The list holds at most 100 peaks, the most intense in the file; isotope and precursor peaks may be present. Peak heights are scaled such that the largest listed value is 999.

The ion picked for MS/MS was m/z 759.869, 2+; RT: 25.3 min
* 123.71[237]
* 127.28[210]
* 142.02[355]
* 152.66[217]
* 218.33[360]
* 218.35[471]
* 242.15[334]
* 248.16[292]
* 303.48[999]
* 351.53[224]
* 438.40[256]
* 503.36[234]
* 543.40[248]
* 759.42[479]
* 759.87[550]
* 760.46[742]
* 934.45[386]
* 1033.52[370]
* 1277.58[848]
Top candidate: IQDEVNAKDEETK
Conf.: probable, 90%
Alternative assignments: none
Formula: C62H103N17O27
Calculated monoisotopic mass: 1517.7209 Da
Matched intensity: 36%
Bonds covered: 4 of 12
Order not fixed by the main ion series: I1-Q2, D3-E4, N6-E11, T12-K13
Assignments: 1277.58: y(11) | 759.87: prec^2 | 934.45: y(8) | 1033.52: y(9) | 242.15: b(2) | 248.16: y(2)

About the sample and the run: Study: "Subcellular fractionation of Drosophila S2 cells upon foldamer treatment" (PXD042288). The material is from Drosophila melanogaster. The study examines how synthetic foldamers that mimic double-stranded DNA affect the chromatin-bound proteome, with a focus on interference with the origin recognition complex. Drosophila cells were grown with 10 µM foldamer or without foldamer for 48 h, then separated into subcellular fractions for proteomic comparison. Sample details: material: cultured cells; medium: Schneider's Drosophila medium; time: 48 h. Proteins were subjected to digestion with trypsin. Spectra were recorded on Q Exactive HF using HCD fragmentation.